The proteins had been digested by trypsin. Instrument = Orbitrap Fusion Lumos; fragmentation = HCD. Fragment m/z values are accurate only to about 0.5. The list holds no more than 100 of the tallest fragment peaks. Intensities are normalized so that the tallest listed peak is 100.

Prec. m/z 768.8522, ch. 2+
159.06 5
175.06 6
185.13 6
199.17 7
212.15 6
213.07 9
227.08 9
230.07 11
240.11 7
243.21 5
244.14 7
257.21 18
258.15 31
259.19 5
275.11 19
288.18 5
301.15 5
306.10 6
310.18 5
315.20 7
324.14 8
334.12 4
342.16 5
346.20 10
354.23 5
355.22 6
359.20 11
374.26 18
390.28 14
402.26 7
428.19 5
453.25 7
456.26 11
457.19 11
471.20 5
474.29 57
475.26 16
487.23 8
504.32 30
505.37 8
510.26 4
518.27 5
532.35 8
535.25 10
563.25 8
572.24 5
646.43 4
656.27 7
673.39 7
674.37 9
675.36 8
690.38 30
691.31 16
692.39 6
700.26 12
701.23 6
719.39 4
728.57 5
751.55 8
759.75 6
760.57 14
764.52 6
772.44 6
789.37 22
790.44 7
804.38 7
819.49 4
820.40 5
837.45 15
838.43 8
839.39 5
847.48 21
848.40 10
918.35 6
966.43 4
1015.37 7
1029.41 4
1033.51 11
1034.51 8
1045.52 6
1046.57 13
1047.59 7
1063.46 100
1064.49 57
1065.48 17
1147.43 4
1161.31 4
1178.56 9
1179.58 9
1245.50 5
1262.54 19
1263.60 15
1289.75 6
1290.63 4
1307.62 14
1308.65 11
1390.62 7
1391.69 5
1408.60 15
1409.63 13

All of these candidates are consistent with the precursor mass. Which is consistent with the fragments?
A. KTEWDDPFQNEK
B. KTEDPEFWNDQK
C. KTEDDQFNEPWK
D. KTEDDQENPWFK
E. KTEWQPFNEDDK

KTEDPEFWNDQK, listed as B. In terms of matched b and y ions, the counts are 10 for A, 20 for B, 11 for C, 11 for D and 7 for E.

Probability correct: 99%
Peak labels: 1063.46 y8 | 1064.49 y8 isotope | 474.29 b4 | 258.15 y2-NH3 | 504.32 y4 | 690.38 y5 | 847.48 b7 | 275.11 y2 | 1262.54 b10 | 257.21 y2-H2O | 691.31 y5 isotope | 475.26 b4 isotope | 837.45 y6 | 1408.60 y11 | 1263.60 b10 isotope | 390.28 y3 | 1307.62 y10 | 1046.57 y8-NH3 | 1409.63 y11 isotope | 700.26 b6 | 1308.65 y10 isotope | 456.26 b4-H2O | 359.20 b3 | 1033.51 b8 | 230.07 b2 | 848.40 b7 isotope | 213.07 b2-NH3 | 1178.56 y9 | 532.35 y8++ | 487.23 y4-NH3 | 838.43 y6 isotope | 505.37 y4 isotope | 1034.51 b8 isotope | 673.39 y5-NH3 | 1047.59 y8-NH3 isotope | 1045.52 y8-H2O | 701.23 b6 isotope | 212.15 b2-H2O | 1245.50 b10-NH3 | 342.16 b3-NH3 | 820.40 y6-NH3 | 159.06 immonium W | 1147.43 b9 | 966.43 y7